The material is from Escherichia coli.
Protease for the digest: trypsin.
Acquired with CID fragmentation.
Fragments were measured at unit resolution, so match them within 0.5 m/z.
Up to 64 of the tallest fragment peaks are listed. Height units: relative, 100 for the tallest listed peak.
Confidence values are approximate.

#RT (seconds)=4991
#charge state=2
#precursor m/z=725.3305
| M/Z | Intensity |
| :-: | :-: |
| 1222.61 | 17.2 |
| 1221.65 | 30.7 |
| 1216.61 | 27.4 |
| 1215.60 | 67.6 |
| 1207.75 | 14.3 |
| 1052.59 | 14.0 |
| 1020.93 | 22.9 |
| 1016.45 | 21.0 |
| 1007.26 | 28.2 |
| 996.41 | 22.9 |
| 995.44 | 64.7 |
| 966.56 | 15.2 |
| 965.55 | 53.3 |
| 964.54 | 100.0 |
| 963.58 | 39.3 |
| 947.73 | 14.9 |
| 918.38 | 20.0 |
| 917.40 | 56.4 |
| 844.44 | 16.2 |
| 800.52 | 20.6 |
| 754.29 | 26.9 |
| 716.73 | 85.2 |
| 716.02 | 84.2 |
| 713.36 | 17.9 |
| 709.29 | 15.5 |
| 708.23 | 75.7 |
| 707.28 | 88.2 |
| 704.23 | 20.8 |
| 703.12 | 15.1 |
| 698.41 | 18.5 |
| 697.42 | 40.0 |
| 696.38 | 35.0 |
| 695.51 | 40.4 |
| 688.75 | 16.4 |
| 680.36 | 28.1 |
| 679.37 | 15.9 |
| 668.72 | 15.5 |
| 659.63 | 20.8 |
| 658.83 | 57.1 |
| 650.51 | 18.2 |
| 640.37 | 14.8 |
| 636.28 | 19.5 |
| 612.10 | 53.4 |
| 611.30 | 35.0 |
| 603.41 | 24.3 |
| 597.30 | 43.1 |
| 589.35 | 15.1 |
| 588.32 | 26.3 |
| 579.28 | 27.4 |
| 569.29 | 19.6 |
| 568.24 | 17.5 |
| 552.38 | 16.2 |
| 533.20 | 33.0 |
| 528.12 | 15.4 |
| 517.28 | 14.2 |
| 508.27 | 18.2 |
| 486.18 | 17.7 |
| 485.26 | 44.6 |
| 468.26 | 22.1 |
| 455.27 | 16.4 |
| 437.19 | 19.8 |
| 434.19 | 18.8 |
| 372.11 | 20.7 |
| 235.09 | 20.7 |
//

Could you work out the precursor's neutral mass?
The value is 1448.646 Da, the product of (m/z − 1.00728) and 2.

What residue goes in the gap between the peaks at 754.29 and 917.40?
Gap: 163.11 | Match: tyrosine (Y) | Residue mass: 163.06

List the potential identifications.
{"NYGVVYDALGYTD": "very strong"}

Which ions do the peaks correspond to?
235.09 y2, 455.27 y4, 568.24 y5, 754.29 y7, 917.40 y8, 1016.45 y9, 434.19 b4, 533.20 b5, 995.44 b9, 1052.59 b10, 1215.60 b11, 437.19 y4-H2O, 679.37 b6-NH3, 716.02 precursor-H2O++, 918.38 y8 isotope, 996.41 b9 isotope, 1216.61 b11 isotope

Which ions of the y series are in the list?
y2, y4, y5, y7, y8 and y9.